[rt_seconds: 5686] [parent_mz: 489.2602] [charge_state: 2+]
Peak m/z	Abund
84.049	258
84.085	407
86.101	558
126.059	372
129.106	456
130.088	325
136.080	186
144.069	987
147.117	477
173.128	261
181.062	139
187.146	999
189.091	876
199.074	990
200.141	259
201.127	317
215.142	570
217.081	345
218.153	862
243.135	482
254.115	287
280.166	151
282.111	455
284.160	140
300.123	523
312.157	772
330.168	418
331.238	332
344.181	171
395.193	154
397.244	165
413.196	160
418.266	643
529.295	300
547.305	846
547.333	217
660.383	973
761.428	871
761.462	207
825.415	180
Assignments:
218.153  y2
331.238  y3
418.266  y4
547.305  y5
660.383  y6
761.428  y7
217.081  b2
130.088  y1-17
201.127  y2-17
529.295  y5-18
199.074  b2-18
300.123  b3-18
413.196  b4-18
243.135  int LE
344.181  int TLE
Match: DTTLESLAK, 0.50 / DTTIESLAK, 0.50
I/L variants: identical fragment masses.

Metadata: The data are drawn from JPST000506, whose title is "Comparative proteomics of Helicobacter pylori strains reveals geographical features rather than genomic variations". The sample: organism: Helicobacter pylori. Protease for the digest: trypsin.